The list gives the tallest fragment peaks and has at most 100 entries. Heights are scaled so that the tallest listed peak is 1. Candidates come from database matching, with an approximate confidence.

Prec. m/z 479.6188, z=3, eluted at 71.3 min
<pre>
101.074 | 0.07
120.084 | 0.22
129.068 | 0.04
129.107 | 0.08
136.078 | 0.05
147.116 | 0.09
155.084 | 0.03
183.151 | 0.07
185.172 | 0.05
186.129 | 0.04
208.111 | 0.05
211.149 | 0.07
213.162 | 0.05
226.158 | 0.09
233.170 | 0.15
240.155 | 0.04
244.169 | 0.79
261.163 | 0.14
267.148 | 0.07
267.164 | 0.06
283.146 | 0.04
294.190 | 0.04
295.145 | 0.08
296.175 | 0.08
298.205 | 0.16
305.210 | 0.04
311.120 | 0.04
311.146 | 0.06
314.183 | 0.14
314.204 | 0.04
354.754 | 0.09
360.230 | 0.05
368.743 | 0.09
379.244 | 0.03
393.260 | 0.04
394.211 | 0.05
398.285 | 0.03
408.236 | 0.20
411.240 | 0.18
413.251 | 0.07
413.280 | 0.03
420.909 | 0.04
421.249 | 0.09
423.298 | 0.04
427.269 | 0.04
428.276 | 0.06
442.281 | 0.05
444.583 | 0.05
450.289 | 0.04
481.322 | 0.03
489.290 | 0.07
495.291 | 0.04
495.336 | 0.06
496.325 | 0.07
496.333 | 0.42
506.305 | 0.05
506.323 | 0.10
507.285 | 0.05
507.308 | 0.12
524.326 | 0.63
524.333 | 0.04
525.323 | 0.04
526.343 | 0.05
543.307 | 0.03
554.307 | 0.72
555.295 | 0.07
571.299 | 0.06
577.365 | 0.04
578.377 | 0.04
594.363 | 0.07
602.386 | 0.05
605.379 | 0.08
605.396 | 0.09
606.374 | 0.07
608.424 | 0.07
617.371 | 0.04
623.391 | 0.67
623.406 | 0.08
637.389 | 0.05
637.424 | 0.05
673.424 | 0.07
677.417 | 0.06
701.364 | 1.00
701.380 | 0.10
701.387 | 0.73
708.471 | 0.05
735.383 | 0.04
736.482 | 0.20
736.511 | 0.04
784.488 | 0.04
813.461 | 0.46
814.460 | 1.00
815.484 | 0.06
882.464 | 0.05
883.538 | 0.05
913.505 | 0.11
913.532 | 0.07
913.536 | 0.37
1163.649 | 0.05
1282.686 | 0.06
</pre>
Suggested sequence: GKQPIVLFFYPK
Reliability: almost certain
Mods: none | Formula: C73H109N15O15 | Calculated monoisotopic mass: 1435.8228 Da | Cleavages seen: 9 of 11 | Protein's organism: Chlamydomonas reinhardtii | Order taken from the database: G1-K2, F9-Y10
Explained peaks:
147.116 → y1+ +K
244.169 → y2+ +P
554.307 → y4+ +FY
701.364 → y5+ +F
814.460 → y6+ +L
913.505 → y7+ +V
186.129 → b2+ +GK
314.183 → b3+ +Q
411.240 → b4+ +P
524.326 → b5+ +I
623.391 → b6+ +V
736.482 → b7+ +L
368.743 → b7++
883.538 → b8+ +F
442.281 → b8++
226.158 → y2-H2O+
296.175 → b3-H2O+
394.211 → b4-NH3+
506.305 → b5-H2O+
507.285 → b5-NH3+
605.379 → b6-H2O+
606.374 → b6-NH3+
360.230 → b7-NH3++
496.333 → a5+
213.162 → int. IV
233.170 → int. LF-CO
261.163 → int. LF
283.146 → int. FY-CO
311.146 → int. FY
408.236 → int. LFF
423.298 → int. PIVL
571.299 → int. LFFY
101.074 → imm Q
120.084 → imm F
136.078 → imm Y

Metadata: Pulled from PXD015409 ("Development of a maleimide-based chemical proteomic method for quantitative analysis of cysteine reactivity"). Sample from Chlamydomonas reinhardtii. Sample conditions: strain: CC-2895 6145c mt-; genotype: wild type; material: cells; medium: Tris-acetate-phosphate (TAP); time: mid-log phase; treatment: N-propargylmaleimide labelling. Proteins were cut into peptides with trypsin. Measured on TripleTOF 5600.